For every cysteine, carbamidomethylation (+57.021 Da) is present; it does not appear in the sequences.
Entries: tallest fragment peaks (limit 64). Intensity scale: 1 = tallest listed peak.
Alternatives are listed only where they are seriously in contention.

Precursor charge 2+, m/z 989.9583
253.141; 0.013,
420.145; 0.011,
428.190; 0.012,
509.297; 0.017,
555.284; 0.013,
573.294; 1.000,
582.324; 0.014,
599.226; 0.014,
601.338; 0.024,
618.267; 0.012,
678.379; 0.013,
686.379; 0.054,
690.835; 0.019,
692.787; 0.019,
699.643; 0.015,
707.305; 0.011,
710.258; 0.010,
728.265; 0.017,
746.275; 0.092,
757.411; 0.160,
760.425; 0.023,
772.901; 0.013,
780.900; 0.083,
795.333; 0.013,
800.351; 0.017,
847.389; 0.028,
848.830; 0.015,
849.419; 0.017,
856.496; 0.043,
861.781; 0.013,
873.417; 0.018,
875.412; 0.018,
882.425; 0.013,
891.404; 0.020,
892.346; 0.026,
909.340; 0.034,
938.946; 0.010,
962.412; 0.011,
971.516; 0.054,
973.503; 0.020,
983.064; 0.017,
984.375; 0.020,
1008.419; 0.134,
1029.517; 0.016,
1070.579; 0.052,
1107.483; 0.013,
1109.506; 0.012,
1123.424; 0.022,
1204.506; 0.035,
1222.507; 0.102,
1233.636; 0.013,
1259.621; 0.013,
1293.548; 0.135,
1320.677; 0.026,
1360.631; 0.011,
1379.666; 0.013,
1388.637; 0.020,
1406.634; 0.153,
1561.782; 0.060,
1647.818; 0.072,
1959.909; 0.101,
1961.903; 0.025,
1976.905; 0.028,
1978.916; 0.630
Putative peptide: DTDSPTEYVDVAIPTNNK
Estimated probability: 99%
Chemical formula: C84H131N21O34
Calculated monoisotopic mass: 1977.9167 Da
Error: -7.4 ppm
Explained intensity: 79%
Protein match: Small ribosomal subunit protein uS2 (RPS0, A0A9W4XJG0)
Stretches of unproven order: D1-D3, P5-E7, P14-K18
Fragment assignments:
253.141; 0.013 ?,
420.145; 0.011 ?,
428.190; 0.012 ?,
509.297; 0.017 ?,
555.284; 0.013 y5-H2O,
573.294; 1.000 y5,
582.324; 0.014 ?,
599.226; 0.014 b6-H2O,
601.338; 0.024 ?,
618.267; 0.012 ?,
678.379; 0.013 ?,
686.379; 0.054 y6,
690.835; 0.019 ?,
692.787; 0.019 ?,
699.643; 0.015 ?,
707.305; 0.011 ?,
710.258; 0.010 ?,
728.265; 0.017 b7-H2O,
746.275; 0.092 b7,
757.411; 0.160 y7,
760.425; 0.023 ?,
772.901; 0.013 ?,
780.900; 0.083 y14(2+),
795.333; 0.013 ?,
800.351; 0.017 ?,
847.389; 0.028 ?,
848.830; 0.015 ?,
849.419; 0.017 ?,
856.496; 0.043 y8,
861.781; 0.013 ?,
873.417; 0.018 y16-NH3(2+),
875.412; 0.018 ?,
882.425; 0.013 ?,
891.404; 0.020 ?,
892.346; 0.026 ?,
909.340; 0.034 b8,
938.946; 0.010 ?,
962.412; 0.011 ?,
971.516; 0.054 y9,
973.503; 0.020 ?,
983.064; 0.017 ?,
984.375; 0.020 ?,
1008.419; 0.134 b9,
1029.517; 0.016 ?,
1070.579; 0.052 y10,
1107.483; 0.013 ?,
1109.506; 0.012 ?,
1123.424; 0.022 b10,
1204.506; 0.035 b11-H2O,
1222.507; 0.102 b11,
1233.636; 0.013 y11,
1259.621; 0.013 ?,
1293.548; 0.135 b12,
1320.677; 0.026 ?,
1360.631; 0.011 ?,
1379.666; 0.013 ?,
1388.637; 0.020 b13-H2O,
1406.634; 0.153 b13,
1561.782; 0.060 ?,
1647.818; 0.072 y15,
1959.909; 0.101 ?,
1961.903; 0.025 ?,
1976.905; 0.028 ?,
1978.916; 0.630 p

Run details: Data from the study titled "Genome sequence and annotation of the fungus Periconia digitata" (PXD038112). The origin of the sample is Periconia digitata. The sample: strain: Y3 (CNCM I-4278); material: mycelium. Digest: trypsin. The mass spectrometer was timsTOF Pro.